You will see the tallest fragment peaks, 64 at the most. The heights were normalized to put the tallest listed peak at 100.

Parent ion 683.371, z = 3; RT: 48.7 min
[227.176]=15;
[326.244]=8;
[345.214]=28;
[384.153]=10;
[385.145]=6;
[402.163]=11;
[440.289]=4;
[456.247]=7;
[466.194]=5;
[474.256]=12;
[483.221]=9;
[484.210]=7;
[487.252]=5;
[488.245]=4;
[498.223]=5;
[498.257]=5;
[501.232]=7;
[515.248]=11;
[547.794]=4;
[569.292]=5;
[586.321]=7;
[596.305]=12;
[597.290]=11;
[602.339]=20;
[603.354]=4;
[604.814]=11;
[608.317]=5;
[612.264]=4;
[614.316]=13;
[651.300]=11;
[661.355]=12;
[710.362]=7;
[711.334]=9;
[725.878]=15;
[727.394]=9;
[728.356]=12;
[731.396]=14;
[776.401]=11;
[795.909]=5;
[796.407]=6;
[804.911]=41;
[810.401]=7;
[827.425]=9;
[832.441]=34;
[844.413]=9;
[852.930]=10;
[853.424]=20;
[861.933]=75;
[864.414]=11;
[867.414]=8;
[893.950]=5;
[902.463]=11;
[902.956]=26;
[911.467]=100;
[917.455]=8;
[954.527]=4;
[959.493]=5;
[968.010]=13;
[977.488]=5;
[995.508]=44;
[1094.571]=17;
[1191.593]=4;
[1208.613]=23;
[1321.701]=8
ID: LLSEVNALTSEKSLC(+71.04)EIK
Est. probability: 0.35
Neutral mass: 2047.091 Da
Peak labels:
[227.176]=15 (b2);
[326.244]=8 (?);
[345.214]=28 (?);
[384.153]=10 (?);
[385.145]=6 (?);
[402.163]=11 (?);
[440.289]=4 (?);
[456.247]=7 (?);
[466.194]=5 (?);
[474.256]=12 (?);
[483.221]=9 (?);
[484.210]=7 (?);
[487.252]=5 (?);
[488.245]=4 (?);
[498.223]=5 (?);
[498.257]=5 (?);
[501.232]=7 (?);
[515.248]=11 (?);
[547.794]=4 (?);
[569.292]=5 (?);
[586.321]=7 (?);
[596.305]=12 (y10-NH3++);
[597.290]=11 (?);
[602.339]=20 (?);
[603.354]=4 (?);
[604.814]=11 (y10++);
[608.317]=5 (?);
[612.264]=4 (?);
[614.316]=13 (?);
[651.300]=11 (?);
[661.355]=12 (y11++);
[710.362]=7 (?);
[711.334]=9 (?);
[725.878]=15 (?);
[727.394]=9 (b7);
[728.356]=12 (?);
[731.396]=14 (?);
[776.401]=11 (?);
[795.909]=5 (?);
[796.407]=6 (?);
[804.911]=41 (?);
[810.401]=7 (?);
[827.425]=9 (?);
[832.441]=34 (?);
[844.413]=9 (?);
[852.930]=10 (?);
[853.424]=20 (?);
[861.933]=75 (?);
[864.414]=11 (?);
[867.414]=8 (?);
[893.950]=5 (?);
[902.463]=11 (y16-H2O++);
[902.956]=26 (y16-NH3++);
[911.467]=100 (y16++);
[917.455]=8 (?);
[954.527]=4 (?);
[959.493]=5 (y17-NH3++);
[968.010]=13 (y17++);
[977.488]=5 (?);
[995.508]=44 (?);
[1094.571]=17 (?);
[1191.593]=4 (y10-NH3);
[1208.613]=23 (y10);
[1321.701]=8 (y11)

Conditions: The sample was sourced from Adineta vaga. Conditions of this sample: material: whole animal soluble protein extract. Protease for the digest: trypsin. Instrument for these spectra: timsTOF Pro.